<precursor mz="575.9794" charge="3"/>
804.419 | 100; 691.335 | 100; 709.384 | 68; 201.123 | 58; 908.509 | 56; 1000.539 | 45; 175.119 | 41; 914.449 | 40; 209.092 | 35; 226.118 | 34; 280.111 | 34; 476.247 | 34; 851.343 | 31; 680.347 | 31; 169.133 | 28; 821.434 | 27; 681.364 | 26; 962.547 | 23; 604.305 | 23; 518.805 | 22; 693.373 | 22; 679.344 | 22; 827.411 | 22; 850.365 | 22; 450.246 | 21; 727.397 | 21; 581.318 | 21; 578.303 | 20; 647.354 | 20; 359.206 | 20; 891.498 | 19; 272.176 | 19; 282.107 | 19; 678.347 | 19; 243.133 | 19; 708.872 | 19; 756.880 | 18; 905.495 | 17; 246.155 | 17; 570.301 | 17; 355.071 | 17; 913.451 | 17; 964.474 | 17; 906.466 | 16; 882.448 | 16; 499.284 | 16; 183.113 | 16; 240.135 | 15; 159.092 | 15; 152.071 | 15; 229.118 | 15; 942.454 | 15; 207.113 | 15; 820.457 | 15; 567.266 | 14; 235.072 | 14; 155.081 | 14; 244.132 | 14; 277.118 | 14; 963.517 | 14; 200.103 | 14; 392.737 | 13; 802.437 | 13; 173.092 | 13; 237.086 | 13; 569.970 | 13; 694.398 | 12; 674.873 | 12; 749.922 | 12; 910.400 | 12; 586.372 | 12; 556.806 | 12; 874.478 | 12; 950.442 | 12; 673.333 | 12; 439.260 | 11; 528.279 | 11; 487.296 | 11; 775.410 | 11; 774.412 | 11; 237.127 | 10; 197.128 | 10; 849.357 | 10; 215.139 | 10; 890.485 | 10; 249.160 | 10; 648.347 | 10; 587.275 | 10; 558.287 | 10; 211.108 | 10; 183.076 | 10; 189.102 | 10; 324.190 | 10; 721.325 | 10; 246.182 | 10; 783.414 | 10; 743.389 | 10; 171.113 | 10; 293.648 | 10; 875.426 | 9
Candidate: YTLHVVDNPTVKPSR (prob. 90%)
Molecular formula: C77H124N22O23
Share of listed intensity explained: 10%
Taxon: Cricetulus griseus
Measured neutral mass: 1724.916 Da
Residues whose order the peaks leave open: Y1-L3, H4-V5, V6-N8, P9-T10, P13-S14
Assignments:
* 175.119 = y1
* 237.127 = a2
* 359.206 = y3
* 392.737 = y7 2+
* 450.246 = y12 3+
* 487.296 = y4
* 556.806 = y10 2+
* 569.970 = precursor-H2O 3+
* 570.301 = precursor-NH3 3+
* 586.372 = y5
* 674.873 = y12 2+
* 942.454 = b8

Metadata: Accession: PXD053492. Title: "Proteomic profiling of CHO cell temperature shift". Species of origin: Cricetulus griseus. Experimental condition: strain: CHO-K1 (monoclonal antibody producing); material: cells; medium: SFM-II; treatment: temperature shift to 31 °C. The digestion used trypsin. The fragmentation method was HCD, and the measurements were made on Orbitrap Eclipse.